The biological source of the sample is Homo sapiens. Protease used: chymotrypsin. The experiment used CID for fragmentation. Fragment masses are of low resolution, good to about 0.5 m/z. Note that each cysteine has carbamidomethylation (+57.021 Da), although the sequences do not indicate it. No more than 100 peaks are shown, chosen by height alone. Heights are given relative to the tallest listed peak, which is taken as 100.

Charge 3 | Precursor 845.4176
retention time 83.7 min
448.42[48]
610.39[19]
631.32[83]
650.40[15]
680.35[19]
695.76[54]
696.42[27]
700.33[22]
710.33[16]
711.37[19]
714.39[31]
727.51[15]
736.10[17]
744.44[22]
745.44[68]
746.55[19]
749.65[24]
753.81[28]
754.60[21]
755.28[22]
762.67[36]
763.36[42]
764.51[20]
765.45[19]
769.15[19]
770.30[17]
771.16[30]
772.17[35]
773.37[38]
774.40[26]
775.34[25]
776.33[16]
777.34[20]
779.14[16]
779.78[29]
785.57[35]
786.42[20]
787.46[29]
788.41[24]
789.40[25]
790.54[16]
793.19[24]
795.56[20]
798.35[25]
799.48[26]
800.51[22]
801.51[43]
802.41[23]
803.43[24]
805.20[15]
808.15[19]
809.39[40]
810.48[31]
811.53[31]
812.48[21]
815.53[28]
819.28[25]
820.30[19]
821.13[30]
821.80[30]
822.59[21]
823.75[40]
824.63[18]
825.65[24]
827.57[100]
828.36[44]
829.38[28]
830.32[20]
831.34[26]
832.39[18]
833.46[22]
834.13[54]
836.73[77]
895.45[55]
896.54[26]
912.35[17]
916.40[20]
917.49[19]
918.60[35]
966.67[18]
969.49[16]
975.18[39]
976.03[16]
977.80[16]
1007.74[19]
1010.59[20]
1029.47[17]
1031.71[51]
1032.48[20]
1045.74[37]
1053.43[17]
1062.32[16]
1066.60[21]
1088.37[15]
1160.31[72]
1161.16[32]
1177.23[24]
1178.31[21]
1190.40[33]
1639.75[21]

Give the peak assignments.
* 610.39 = y6
* 711.37 = y7
* 798.35 = y8
* 895.45 = y9
* 448.42 = y9(2+)
* 1010.59 = y10
* 700.33 = y13(2+)
* 736.10 = y14(2+)
* 785.57 = y15(2+)
* 918.60 = y17(2+)
* 975.18 = y18(2+)
* 1031.71 = y19(2+)
* 1088.37 = y20(2+)
* 1160.31 = y22(2+)
* 763.36 = b14(2+)
* 1639.75 = b15
* 912.35 = b17(2+)
* 1190.40 = b23(2+)
* 896.54 = y9+i

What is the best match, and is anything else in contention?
{"SQGSILLEHVAEMEDPSTGAARVH": "very strong"}

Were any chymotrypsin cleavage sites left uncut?
2 skipped, after L6 and L7.

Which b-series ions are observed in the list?
b14, b15, b17 and b23.

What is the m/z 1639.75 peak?
mz=1639.75; ion=b15; description=the first 15 residues (SQGSILLEHVAEMED), charge 1+

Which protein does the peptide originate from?
Hexokinase-3 (HK3, P52790), residues 343 to 366.